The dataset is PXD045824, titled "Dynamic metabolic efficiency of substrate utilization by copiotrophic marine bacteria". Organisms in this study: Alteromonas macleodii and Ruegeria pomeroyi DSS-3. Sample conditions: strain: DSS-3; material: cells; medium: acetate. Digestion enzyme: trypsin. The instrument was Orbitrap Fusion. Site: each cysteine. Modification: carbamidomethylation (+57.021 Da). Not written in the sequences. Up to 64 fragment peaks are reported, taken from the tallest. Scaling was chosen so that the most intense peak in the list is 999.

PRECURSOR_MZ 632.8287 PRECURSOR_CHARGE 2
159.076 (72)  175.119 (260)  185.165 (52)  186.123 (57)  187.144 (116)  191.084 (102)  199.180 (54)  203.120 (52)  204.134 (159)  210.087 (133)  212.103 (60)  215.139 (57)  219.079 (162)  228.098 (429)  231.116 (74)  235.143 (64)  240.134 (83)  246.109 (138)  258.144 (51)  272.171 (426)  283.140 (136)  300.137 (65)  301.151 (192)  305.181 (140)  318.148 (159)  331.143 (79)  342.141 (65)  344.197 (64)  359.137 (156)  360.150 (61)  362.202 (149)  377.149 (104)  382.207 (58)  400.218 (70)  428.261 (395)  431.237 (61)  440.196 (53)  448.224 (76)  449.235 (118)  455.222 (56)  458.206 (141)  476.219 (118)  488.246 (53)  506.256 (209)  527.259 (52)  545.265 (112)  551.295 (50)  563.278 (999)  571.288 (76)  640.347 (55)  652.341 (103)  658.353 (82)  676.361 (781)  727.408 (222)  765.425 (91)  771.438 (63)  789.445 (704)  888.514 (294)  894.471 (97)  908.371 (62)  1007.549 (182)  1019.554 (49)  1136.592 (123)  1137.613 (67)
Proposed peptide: GTSMVIIGGSGTGK (very strong)
Molecular formula: C52H93N15O19S | Theoretical neutral mass: 1263.6493 Da | Precursor error: -5.1 ppm | Share of listed intensity explained: 62% | Bonds covered: 11 of 13 | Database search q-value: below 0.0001 | Neutral mass: 1263.643 Da
Matched peaks:
159.076 (72) [b2+]  175.119 (260) [none]  185.165 (52) [none]  186.123 (57) [y2-H2O+]  187.144 (116) [none]  191.084 (102) [internal SM-CO]  199.180 (54) [none]  203.120 (52) [internal MV-CO]  204.134 (159) [y2+]  210.087 (133) [none]  212.103 (60) [none]  215.139 (57) [none]  219.079 (162) [internal SM]  228.098 (429) [b3-H2O+]  231.116 (74) [internal MV]  235.143 (64) [none]  240.134 (83) [none]  246.109 (138) [b3+]  258.144 (51) [none]  272.171 (426) [none]  283.140 (136) [none]  300.137 (65) [internal SMV-H2O]  301.151 (192) [none]  305.181 (140) [y3+]  318.148 (159) [internal SMV]  331.143 (79) [none]  342.141 (65) [none]  344.197 (64) [internal MVI]  359.137 (156) [b4-H2O+]  360.150 (61) [none]  362.202 (149) [y4+]  377.149 (104) [b4+]  382.207 (58) [none]  400.218 (70) [none]  428.261 (395) [none]  431.237 (61) [none]  440.196 (53) [none]  448.224 (76) [a5+]  449.235 (118) [y5+]  455.222 (56) [none]  458.206 (141) [b5-H2O+]  476.219 (118) [b5+]  488.246 (53) [y6-H2O+]  506.256 (209) [y6+]  527.259 (52) [none]  545.265 (112) [y7-H2O+]  551.295 (50) [none]  563.278 (999) [y7+]  571.288 (76) [b6-H2O+]  640.347 (55) [none]  652.341 (103) [none]  658.353 (82) [y8-H2O+]  676.361 (781) [y8+]  727.408 (222) [none]  765.425 (91) [none]  771.438 (63) [y9-H2O+]  789.445 (704) [y9+]  888.514 (294) [y10+]  894.471 (97) [none]  908.371 (62) [none]  1007.549 (182) [none]  1019.554 (49) [y11+]  1136.592 (123) [none]  1137.613 (67) [none]